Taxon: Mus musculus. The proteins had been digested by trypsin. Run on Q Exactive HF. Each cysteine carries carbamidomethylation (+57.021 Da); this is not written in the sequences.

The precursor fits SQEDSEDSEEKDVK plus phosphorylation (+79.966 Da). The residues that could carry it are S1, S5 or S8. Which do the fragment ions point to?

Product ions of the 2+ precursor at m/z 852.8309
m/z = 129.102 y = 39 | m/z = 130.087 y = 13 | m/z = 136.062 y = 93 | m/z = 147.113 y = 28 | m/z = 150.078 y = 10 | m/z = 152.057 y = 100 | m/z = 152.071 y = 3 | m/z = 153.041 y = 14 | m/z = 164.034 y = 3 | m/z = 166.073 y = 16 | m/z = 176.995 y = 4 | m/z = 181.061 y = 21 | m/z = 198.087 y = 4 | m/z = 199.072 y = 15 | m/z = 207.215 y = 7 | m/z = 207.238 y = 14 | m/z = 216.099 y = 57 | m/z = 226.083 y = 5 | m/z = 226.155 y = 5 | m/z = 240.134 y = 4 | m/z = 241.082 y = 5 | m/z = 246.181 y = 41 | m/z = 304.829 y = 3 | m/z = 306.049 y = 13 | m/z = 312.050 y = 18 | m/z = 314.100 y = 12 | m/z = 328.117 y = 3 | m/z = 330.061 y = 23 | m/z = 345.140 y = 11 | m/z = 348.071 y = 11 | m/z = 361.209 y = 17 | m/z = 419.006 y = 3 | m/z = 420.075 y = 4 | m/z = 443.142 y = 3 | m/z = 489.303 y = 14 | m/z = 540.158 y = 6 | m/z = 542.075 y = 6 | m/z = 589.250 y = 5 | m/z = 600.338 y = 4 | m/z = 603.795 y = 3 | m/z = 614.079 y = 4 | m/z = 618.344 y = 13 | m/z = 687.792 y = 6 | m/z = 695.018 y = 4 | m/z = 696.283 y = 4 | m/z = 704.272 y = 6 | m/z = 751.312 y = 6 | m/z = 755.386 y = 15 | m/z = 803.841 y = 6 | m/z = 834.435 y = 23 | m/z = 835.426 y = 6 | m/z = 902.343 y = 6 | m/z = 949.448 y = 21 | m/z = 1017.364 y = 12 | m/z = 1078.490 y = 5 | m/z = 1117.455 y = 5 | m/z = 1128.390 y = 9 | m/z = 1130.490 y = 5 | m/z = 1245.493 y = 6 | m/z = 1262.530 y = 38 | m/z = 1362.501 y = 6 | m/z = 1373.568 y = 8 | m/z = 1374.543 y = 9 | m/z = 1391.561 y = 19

y8 at 949.448 and y9 at 1078.490: consistent with S5, not with S8. Modification at S5 explains b2 at 216.099, b3 at 345.140 and y10 at 1245.493; modification at S1 does not. The peptide is SQEDS(ph)EDSEEKDVK, with the modification on S5.

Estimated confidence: 99%
Ions assigned:
129.102  y1-H2O
130.087  y1-NH3
147.113  y1
198.087  b2-H2O
199.072  b2-NH3
216.099  b2
246.181  y2
328.117  b3-NH3
345.140  b3
361.209  y3
443.142  b4-NH3
489.303  y4
600.338  y5-H2O
618.344  y5
803.841  prec-H3PO4^2
949.448  y8
1078.490  y9
1245.493  y10
1262.530  y11-H3PO4